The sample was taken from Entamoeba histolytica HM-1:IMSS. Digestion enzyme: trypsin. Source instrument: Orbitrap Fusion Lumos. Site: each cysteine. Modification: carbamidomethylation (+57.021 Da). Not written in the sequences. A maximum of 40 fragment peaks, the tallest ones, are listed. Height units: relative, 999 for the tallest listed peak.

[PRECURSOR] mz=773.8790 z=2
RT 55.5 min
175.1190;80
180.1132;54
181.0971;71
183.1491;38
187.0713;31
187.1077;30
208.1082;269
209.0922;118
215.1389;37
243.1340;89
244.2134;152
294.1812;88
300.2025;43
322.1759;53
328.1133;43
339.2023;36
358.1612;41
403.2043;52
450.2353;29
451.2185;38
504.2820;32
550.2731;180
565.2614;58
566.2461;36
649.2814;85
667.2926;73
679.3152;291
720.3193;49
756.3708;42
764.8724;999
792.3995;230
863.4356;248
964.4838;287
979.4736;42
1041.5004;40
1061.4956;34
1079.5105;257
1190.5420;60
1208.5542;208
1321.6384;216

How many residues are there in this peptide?
It contains 13 residues.

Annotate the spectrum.
- y1 +R, 175.12
- y3 +NN, 403.20
- y4 +F, 550.27
- y5 +E, 679.32
- y6 +I, 792.40
- y7 +A, 863.44
- y8 +T, 964.48
- y9 +D, 1079.51
- y10 +E, 1208.55
- y11 +I, 1321.64
- b3 +QPI, 339.20
- y9-H2O, 1061.50
- y10-H2O, 1190.54
- b2-H2O, 208.11
- b2-NH3, 209.09
- b3-NH3, 322.18
- b4-H2O, 450.24
- b4-NH3, 451.22
- b5-H2O, 565.26
- b5-NH3, 566.25
- b6-NH3, 667.29
- b9-H2O, 979.47
- p-H2O^2, 764.87
- int(IE-CO), 215.14
- int(IE), 243.13
- int(IED), 358.16

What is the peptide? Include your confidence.
  QPIEDTAIEFNNR, near certain, 99%

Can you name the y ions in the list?
y1, y3, y4, y5, y6, y7, y8, y9, y10 and y11.

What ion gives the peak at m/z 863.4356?
m/z 863.4356 = y7; the last 7 residues (AIEFNNR), charge 1+.

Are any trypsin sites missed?
No missed cleavages.